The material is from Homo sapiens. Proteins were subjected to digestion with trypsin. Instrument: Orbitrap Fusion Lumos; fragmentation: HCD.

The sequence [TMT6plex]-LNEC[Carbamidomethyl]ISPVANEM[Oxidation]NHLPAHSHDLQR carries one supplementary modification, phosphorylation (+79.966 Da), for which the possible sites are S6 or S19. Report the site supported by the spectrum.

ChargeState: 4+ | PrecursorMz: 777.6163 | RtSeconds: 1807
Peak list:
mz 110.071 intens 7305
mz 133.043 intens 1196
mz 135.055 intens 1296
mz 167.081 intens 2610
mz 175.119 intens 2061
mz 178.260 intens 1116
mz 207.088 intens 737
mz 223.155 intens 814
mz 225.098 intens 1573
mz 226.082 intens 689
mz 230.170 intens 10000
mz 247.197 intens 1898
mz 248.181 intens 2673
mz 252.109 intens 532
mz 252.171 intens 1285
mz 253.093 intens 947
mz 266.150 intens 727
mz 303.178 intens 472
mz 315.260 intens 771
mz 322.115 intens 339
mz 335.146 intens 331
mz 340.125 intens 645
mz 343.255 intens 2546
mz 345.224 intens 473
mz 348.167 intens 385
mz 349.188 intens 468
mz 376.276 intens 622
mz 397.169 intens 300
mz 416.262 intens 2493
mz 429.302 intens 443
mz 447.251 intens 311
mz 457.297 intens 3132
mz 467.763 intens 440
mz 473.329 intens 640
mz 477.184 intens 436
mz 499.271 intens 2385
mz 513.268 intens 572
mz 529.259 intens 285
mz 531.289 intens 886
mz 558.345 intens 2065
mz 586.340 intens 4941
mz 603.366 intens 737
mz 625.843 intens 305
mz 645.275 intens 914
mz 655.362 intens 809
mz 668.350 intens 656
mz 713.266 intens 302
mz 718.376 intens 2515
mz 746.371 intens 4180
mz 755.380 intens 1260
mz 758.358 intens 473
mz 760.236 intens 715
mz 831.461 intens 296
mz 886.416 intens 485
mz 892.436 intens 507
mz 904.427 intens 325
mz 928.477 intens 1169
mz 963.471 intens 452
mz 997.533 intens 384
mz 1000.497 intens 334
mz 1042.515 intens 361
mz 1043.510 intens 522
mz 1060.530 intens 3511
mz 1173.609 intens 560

The site of modification is S6; the peptide is [TMT6plex]-LNEC[Carbamidomethyl]IS[Phospho]PVANEM[Oxidation]NHLPAHSHDLQR. Evidence: y_6 at 755.380, y_9 at 1060.530 and y_10 at 1173.609. Fits S6. Does not fit S19.

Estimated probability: 99%
Assignments: cleaved tag 230.170; imm(H) 110.071; b_3 586.340; b_4 746.371; y_9 1060.530; b_2 457.297; b_1 343.255; a_4 718.376; y_3 416.262; a_3 558.345; y_1 175.119; int HS 225.098; y_6 755.380; imm(C(cam)) 133.043; b_6-H3PO4 928.477; int HD 253.093; int PAHSHD 645.275; y_4 531.289; a_1 315.260; int HS-H2O 207.088; y_4²⁺ 266.150; y_5 668.350; int SHD 340.125; y_10 1173.609; int NH 252.109; y_9-NH3 1043.510; y_7 892.436; y_2 303.178; y_8 963.471; a_2 429.302; int HSHD 477.184; y_9-H2O 1042.515; int SHD-H2O 322.115